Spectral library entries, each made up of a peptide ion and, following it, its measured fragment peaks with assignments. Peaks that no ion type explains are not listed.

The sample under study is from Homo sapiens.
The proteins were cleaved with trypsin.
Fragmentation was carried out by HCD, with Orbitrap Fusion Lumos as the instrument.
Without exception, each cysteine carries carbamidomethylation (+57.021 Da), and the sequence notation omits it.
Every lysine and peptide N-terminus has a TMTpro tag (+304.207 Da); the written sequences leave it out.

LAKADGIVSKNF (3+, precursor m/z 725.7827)
305.214 29 whole tag
390.303 13 a1
418.299 37 b1
461.323 9 b3(2+)
489.336 19 b2
496.841 12 b4(2+)
554.355 100 b5(2+)
582.866 39 b6(2+)
639.408 43 b7(2+)
688.942 35 b8(2+)
690.411 7 internal-AKAD
712.432 17 y3
719.779 21 p-H2O(3+)
732.460 8 b9(2+)
799.463 70 y4
844.005 10 y10(2+)
879.524 17 y11(2+)
898.532 42 y5
921.636 8 b3
1068.637 73 y7
1107.702 23 b5
1164.724 6 b6
1183.666 19 y8
1254.700 22 y9
1277.808 16 b7
1376.876 13 b8
Conf.: very strong

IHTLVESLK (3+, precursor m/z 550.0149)
110.071 12 H immonium
173.129 4 internal-SL-CO
185.165 3 internal-LV-CO
187.144 5 internal-TL-CO
201.123 3 internal-SL
213.160 3 internal-LV
215.139 4 internal-TL
229.118 3 internal-VE
239.114 2 internal-HT
278.183 46 b2(2+)
282.706 1 y2(2+)
298.140 2 internal-VES-H2O
305.215 9 whole tag
314.207 1 internal-TLV
316.151 2 internal-VES
319.701 75 b3-H2O(2+)
328.706 100 b3(2+)
376.243 24 b4-H2O(2+)
385.248 28 b4(2+)
390.304 6 a1
418.299 34 b1
425.777 3 b5-H2O(2+)
434.783 12 b5(2+)
451.320 60 y1
490.299 3 b6-H2O(2+)
499.304 7 b6(2+)
527.363 4 a2
533.815 7 b7-H2O(2+)
542.820 2 b7(2+)
544.013 1 p-H2O(3+)
555.358 19 b2
564.404 21 y2
628.411 2 a3
633.426 2 y3-H2O
638.395 5 b3-H2O
651.436 41 y3
656.405 14 b3
741.494 1 a4
751.478 2 b4-H2O
762.468 10 y4-H2O
769.489 7 b4
780.478 35 y4
861.535 1 y5-H2O
868.557 2 b5
879.547 22 y5
992.629 3 y6
997.598 1 b6
Conf.: very strong

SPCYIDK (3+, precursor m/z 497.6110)
136.076 100 Y immonium
229.118 2 internal-ID
230.096 2 internal-PC-CO
258.091 2 internal-PC
305.214 10 whole tag
364.251 3 a1
392.247 61 b1
451.320 40 y1
461.304 1 a2
548.337 3 y2-H2O
566.347 100 y2
621.335 14 a3
649.330 76 b3
679.431 21 y3
784.398 24 a4
812.393 32 b4
842.494 6 y4
Conf.: strong